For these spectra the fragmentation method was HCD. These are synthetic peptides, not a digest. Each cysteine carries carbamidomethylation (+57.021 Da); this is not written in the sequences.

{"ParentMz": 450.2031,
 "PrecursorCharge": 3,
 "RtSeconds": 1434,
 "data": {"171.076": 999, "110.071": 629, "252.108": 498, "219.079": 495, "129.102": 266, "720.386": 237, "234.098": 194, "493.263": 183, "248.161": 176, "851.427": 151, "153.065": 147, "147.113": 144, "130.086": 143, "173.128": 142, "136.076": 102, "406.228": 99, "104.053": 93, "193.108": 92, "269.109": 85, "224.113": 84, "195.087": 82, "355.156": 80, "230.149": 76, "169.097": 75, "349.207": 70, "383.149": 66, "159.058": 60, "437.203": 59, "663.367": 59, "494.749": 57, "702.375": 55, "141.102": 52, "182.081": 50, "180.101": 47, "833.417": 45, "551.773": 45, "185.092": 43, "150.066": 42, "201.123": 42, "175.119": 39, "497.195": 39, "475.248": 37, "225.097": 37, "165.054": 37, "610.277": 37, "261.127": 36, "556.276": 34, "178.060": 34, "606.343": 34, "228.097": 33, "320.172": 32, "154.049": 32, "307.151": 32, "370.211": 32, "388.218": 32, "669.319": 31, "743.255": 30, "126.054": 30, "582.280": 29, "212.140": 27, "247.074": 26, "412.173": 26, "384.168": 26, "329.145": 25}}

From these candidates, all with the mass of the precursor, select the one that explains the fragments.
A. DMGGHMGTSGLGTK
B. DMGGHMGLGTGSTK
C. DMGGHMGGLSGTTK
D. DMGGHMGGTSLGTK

Pick C, DMGGHMGGLSGTTK.

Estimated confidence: 99%
Peak identities: M immonium at 104.053 | H immonium at 110.071 | y1-H2O at 129.102 | y1-NH3 at 130.086 | y1 at 147.113 | int. LS-CO at 173.128 | int. GH at 195.087 | int. LS at 201.123 | a2 at 219.079 | y2-H2O at 230.149 | b2 at 247.074 | y2 at 248.161 | int. GGH at 252.108 | y3 at 349.207 | int. MGGH at 383.149 | y4-H2O at 388.218 | y4 at 406.228 | y5-H2O at 475.248 | y5 at 493.263 | y10++ at 494.749 | y12++ at 551.773 | y6 at 606.343 | y7 at 663.367 | y8-H2O at 702.375 | y8 at 720.386 | b8 at 743.255 | y9-H2O at 833.417 | y9 at 851.427